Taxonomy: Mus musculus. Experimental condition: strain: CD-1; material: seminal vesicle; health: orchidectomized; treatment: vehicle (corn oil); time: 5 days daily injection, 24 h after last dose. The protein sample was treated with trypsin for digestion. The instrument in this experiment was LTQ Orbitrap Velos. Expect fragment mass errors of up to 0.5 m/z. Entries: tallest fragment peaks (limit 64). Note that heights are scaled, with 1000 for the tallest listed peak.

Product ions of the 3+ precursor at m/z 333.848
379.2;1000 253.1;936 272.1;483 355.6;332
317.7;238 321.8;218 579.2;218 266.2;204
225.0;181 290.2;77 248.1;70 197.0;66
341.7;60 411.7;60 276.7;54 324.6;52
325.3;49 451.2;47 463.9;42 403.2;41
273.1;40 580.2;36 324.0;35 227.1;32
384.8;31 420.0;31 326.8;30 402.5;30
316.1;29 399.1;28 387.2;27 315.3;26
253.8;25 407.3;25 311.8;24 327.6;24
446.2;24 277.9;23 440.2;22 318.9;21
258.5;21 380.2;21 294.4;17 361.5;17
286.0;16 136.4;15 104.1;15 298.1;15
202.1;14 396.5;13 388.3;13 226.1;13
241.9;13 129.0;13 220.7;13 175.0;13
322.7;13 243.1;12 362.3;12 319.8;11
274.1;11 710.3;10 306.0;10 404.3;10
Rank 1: ELPEKMPR
Reliability: 98%
Molecular formula: C43H74N12O13S | Calculated mass: 998.5219 Da | Protein: Decorin (Dcn, P28654) | Taxon: Mus musculus | Observed mass: 998.522 Da
Fragment ions: b2-H2O 225.0, y6³⁺ 253.1, y4²⁺ 266.2, y2 272.1, y5-H2O²⁺ 321.8, b6-H2O²⁺ 355.6, y6²⁺ 379.2, y3 403.2, y3 13C 404.3, b5-H2O 579.2, b5-H2O 13C 580.2